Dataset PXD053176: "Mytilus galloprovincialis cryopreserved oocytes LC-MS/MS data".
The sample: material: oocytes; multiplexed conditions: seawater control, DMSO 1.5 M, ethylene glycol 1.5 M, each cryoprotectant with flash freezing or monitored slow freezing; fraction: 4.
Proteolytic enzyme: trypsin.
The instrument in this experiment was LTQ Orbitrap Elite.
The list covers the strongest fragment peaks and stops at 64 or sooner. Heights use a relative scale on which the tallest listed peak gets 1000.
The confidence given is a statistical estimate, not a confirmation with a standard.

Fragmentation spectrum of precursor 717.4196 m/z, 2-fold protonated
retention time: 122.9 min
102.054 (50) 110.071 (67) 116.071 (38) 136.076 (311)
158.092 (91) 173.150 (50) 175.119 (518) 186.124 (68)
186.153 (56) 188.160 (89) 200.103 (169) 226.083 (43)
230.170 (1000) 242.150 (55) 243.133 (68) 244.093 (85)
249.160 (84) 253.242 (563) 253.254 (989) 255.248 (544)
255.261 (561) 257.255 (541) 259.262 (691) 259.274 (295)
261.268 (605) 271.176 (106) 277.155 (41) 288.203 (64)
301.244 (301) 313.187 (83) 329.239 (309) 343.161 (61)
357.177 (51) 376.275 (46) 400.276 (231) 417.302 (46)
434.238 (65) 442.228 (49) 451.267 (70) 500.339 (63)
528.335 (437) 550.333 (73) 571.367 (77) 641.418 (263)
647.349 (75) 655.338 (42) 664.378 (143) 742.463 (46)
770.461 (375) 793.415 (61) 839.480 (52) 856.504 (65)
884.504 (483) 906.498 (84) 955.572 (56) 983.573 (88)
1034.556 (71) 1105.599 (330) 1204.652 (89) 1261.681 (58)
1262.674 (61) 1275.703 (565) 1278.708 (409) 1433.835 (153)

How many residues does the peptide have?
It contains 10 residues.

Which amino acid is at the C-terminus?
Arginine, symbol R.

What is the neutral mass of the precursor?
The calculation (m/z − 1.00728) × 2 returns 1432.825 Da.

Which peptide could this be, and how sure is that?
[TMT6plex]-VAQLENVYLR
Conf.: 0.99

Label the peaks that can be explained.
102.05 imm. E, 136.08 imm. Y, 158.09 y1-NH3, 175.12 y1, 230.17 whole tag, 271.18 y2-NH3, 288.20 y2, 301.24 a1, 313.19 int. AQL, 329.24 b1, 343.16 int. ENV, 357.18 int. LEN, 400.28 b2, 434.24 y3-NH3, 442.23 int. AQLE, 451.27 y3, 500.34 a3, 528.34 b3, 550.33 y4, 641.42 b4, 647.35 y5-NH3, 664.38 y5, 742.46 a5, 770.46 b5, 793.42 y6, 856.50 a6, 884.50 b6, 906.50 y7, 955.57 a7, 983.57 b7, 1034.56 y8, 1105.60 y9, 1433.84 p